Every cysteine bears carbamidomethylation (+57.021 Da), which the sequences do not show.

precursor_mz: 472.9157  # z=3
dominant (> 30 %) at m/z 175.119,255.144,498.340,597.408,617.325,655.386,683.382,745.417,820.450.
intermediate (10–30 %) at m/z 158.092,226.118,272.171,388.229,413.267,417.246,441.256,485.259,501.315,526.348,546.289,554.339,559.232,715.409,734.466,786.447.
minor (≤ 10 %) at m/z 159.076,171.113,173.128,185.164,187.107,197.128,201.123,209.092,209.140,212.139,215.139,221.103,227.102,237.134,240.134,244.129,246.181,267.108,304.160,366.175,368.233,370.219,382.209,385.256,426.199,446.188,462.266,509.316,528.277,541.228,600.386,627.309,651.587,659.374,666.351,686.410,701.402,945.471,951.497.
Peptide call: [Acetyl]-ADKSDLKAELER
Posterior probability: 99%
Other possibilities: none in contention
Modifications: acetylation on the N-terminus
Molecular formula: C59H101N17O23
Calculated mass: 1415.7256 Da
Precursor mass error: -0.2 ppm
Bond coverage: 7 of 11
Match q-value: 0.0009
Precursor neutral mass: 1415.725 Da
Residues whose order the peaks leave open: A1-D5
Peak labels:
158.092 y1-NH3
175.119 y1
304.160 y2
417.246 y3
426.199 b4-H2O
446.188 int. DKSD
528.277 y4-H2O
541.228 b5-H2O
546.289 y4
559.232 b5
617.325 y5
745.417 y6
Probable second peptide in the scan: RVNAIEHVIIPR/3 at m/z 472.95, with y2 272.171, b3 370.219, y3 385.256, b4 441.256, y4 498.340, b5 554.339, y5 597.408, b6 683.382, y6 734.466

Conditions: Digestion of the proteins employed trypsin. Data acquired on Q Exactive.